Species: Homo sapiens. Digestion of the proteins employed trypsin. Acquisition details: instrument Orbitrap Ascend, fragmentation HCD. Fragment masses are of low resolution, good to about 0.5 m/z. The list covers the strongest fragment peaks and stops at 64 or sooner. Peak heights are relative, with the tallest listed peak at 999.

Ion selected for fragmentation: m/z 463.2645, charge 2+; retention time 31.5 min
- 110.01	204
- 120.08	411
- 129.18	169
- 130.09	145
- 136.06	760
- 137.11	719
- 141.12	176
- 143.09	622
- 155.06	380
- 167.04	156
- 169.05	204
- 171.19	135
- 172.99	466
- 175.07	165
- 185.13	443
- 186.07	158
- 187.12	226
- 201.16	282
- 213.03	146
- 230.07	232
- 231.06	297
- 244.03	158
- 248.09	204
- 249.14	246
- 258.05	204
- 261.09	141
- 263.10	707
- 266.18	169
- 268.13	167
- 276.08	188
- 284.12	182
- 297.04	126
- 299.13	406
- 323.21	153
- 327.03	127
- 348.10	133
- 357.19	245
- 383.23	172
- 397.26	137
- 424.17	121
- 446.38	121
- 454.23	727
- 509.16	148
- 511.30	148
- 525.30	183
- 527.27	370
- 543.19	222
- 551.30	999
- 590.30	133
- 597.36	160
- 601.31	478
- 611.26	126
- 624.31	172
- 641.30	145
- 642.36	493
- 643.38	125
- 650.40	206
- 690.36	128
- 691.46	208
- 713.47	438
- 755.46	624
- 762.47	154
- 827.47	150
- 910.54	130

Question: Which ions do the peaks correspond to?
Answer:
y1 +K(+8.01)	155.06
y2 +E	284.12
y3 +V	383.23
y5 +PA	551.30
y6 +V	650.40
b2 +QF	276.08
b5 +VPA	543.19
b6 +V	642.36
b2-H2O	258.05
b3-H2O	357.19
b5-H2O	525.30
b6-H2O	624.31
a2	248.09
immonium F	120.08
b6 13C	643.38

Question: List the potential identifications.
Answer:
1) QFVPAVEK(+8.01) - near certain, 99%

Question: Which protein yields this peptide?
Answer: Elongation factor G, mitochondrial (GFM1, Q96RP9), residues 581 to 588.

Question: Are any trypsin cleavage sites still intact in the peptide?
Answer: It has none.